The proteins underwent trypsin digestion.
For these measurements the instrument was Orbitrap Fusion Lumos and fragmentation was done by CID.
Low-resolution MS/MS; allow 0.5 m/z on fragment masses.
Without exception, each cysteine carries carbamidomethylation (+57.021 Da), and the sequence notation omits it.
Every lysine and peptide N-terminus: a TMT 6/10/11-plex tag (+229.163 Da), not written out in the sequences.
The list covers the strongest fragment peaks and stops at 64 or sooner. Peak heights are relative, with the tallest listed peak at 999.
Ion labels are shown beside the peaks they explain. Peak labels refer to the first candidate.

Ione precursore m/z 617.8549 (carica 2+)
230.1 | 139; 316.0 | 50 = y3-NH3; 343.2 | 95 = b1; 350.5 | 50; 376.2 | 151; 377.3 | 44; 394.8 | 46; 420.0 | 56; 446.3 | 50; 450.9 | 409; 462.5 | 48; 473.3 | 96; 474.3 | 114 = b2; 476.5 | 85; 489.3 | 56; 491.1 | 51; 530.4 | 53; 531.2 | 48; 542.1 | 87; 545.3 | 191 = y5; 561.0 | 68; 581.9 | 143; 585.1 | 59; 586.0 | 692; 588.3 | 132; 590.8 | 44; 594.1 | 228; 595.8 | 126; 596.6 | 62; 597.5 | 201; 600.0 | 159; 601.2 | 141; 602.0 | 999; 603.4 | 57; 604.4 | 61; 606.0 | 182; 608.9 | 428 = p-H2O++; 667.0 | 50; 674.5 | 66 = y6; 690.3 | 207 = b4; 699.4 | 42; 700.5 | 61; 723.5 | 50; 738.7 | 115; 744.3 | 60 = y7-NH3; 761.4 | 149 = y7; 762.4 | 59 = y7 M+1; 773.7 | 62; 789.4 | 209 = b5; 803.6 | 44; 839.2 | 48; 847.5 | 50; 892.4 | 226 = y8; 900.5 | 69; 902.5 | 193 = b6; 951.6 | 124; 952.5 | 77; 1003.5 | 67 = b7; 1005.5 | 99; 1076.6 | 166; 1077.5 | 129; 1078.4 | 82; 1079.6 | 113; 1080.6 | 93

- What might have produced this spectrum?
  LMSEVLTGR
Assignment confidence: 0.99

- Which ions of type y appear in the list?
  y5, y6, y7 and y8.

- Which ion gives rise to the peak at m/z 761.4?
  It is y7 at m/z 761.4: the last 7 residues (SEVLTGR), charge 1+.

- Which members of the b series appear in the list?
  b1, b2, b4, b5, b6 and b7.